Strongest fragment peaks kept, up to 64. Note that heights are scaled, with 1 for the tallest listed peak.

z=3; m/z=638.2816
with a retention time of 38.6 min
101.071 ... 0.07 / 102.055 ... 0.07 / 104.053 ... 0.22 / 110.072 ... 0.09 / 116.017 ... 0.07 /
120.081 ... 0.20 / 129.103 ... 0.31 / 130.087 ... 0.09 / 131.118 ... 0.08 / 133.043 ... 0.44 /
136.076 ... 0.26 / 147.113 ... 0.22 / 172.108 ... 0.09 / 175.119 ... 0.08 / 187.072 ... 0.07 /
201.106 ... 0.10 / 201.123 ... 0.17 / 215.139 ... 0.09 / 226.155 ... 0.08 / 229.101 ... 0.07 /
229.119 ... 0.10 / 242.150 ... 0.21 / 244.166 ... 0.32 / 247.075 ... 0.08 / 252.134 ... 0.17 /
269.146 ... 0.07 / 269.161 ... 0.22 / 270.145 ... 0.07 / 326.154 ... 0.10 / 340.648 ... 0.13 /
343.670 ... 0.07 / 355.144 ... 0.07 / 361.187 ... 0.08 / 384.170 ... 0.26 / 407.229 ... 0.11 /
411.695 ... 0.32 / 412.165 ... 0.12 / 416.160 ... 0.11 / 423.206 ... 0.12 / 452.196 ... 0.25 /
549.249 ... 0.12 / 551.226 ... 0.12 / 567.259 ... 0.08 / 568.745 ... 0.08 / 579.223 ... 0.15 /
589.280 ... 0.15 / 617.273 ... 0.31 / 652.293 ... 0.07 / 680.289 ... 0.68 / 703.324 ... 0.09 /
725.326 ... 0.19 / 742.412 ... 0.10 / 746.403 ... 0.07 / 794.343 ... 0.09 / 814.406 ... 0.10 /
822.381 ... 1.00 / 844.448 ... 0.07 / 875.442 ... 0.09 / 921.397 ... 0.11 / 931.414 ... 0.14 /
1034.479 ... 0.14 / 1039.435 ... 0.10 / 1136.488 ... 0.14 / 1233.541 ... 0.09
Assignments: {"147.113": "y1 +K", "244.166": "y2 +P", "407.229": "y3 +Y", "567.259": "y4 +C[+57.0215]", "725.326": "y6 +SA", "822.381": "y7 +P", "411.695": "y7^2+", "1039.435": "y9 +GC[+57.0215]", "1136.488": "y10 +P", "568.745": "y10^2+", "1233.541": "y11 +P", "617.273": "y11^2+", "794.343": "y14^2+ +PPC[+57.0215]", "229.101": "b2 +MP", "326.154": "b3 +P", "423.206": "b4 +P", "680.289": "b6 +PC[+57.0215]", "931.414": "b9 +PPG", "129.103": "y1-H2O", "130.087": "y1-NH3", "226.155": "y2-H2O", "549.249": "y4-H2O", "201.106": "a2", "652.293": "a6", "252.134": "internal-PPG", "355.144": "internal-PPC[+57.0215]", "412.165": "internal-C[+57.0215]PPG", "416.160": "internal-C[+57.0215]PSA", "452.196": "internal-PPPC[+57.0215]", "579.223": "internal-PSAC[+57.0215]Y", "104.053": "imm M", "133.043": "imm C(cam)", "136.076": "imm Y"}
What it could be: {"MPPPPC[+57.0215]PPGC[+57.0215]PSAC[+57.0215]YPK": "98%"}
PTMs: carbamidomethylation on C6, carbamidomethylation on C10 and carbamidomethylation on C14 | Formula: C83H125N21O23S4 | Calculated mass: 1911.8140 Da | Error: +4.7 ppm | Backbone bonds with an ion: 13 of 16 | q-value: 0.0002 | Precursor neutral mass: 1911.823 Da | Residues whose order the peaks leave open: M1-P2, P5-C6, S12-A13

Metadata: The biological material was derived from Actinia fragacea. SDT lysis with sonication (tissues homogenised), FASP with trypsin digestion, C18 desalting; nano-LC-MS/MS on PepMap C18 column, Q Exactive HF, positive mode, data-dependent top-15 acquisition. Conditions of this sample: extract: SDT buffer protein extract, trypsin digest. The peptides come from proteins digested with trypsin. Data were collected with HCD fragmentation on Q Exactive HF.